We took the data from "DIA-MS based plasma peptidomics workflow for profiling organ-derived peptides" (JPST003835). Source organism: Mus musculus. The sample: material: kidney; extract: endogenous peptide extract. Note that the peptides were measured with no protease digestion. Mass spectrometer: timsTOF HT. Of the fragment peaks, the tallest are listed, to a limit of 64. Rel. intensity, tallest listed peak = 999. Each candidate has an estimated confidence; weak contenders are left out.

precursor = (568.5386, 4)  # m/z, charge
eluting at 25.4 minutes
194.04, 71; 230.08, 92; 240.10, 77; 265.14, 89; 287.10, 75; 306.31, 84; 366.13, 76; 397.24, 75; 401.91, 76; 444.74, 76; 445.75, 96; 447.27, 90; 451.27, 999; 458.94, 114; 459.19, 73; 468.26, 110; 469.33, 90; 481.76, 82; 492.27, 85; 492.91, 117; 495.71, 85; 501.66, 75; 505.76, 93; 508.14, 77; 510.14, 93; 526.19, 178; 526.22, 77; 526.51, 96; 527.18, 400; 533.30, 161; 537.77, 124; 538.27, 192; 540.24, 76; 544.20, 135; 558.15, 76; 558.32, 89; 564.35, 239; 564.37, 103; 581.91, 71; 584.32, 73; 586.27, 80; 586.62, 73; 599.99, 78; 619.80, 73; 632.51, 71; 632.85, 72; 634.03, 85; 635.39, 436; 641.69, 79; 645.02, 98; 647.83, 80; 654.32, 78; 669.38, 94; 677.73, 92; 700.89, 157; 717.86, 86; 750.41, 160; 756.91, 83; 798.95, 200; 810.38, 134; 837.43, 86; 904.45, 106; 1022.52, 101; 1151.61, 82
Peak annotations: y3 +LYR (451.27) | y4 +L (564.35) | y5 +A (635.39) | y6 +D (750.41) | y7 +S (837.43) | y10 +GGA (1022.52) | y13²⁺ +HLK (700.89) | y15²⁺ +PV (798.95) | b5 (544.20) | b2-H2O (240.10) | b5-H2O (526.19) | b5-NH3 (527.18) | b9-H2O²⁺ (495.71) | int(DN) (230.08) | int(DNG) (287.10) | int(PVHL) (447.27)
Proposed peptide: QEDNGMPVHLKGGASDALLYR 90%
Modified residues: none | Molecular formula: C97H155N29O32S | Theoretical neutral mass: 2270.1114 Da | Share of listed intensity explained: 45% | Bonds covered: 9 of 20 | Residues the ladder does not order: Q1-G5, P7-V8, H9-K11, G12-A14, L19-R21